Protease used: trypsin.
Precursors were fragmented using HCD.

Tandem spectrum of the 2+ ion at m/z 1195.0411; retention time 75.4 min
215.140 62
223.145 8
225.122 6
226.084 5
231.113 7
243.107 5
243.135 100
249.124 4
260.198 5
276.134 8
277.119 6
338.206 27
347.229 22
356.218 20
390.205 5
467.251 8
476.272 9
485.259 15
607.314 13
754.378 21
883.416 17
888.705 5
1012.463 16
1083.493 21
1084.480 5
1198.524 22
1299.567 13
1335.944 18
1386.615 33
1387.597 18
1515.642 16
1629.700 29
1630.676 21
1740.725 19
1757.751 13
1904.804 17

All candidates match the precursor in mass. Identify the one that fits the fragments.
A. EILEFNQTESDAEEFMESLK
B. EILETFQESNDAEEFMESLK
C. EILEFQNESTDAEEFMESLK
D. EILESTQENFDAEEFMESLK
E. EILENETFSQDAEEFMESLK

Pick C, EILEFQNESTDAEEFMESLK. Matching b and y ions: 15 for A, 13 for B, 18 for C, 13 for D and 13 for E.

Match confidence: 0.99
Peak assignments:
215.140,a(2)
225.122,b(2)-H2O
243.107,internal-QN
243.135,b(2)
249.124,internal-EF-CO
260.198,y(2)
276.134,internal-FQ
277.119,internal-EF
338.206,b(3)-H2O
347.229,y(3)
356.218,b(3)
390.205,internal-LEF
467.251,b(4)-H2O
476.272,y(4)
485.259,b(4)
607.314,y(5)
754.378,y(6)
883.416,y(7)
1012.463,y(8)
1083.493,y(9)
1198.524,y(10)
1299.567,y(11)
1386.615,y(12)
1515.642,y(13)
1629.700,y(14)
1740.725,y(15)-NH3
1757.751,y(15)
1904.804,y(16)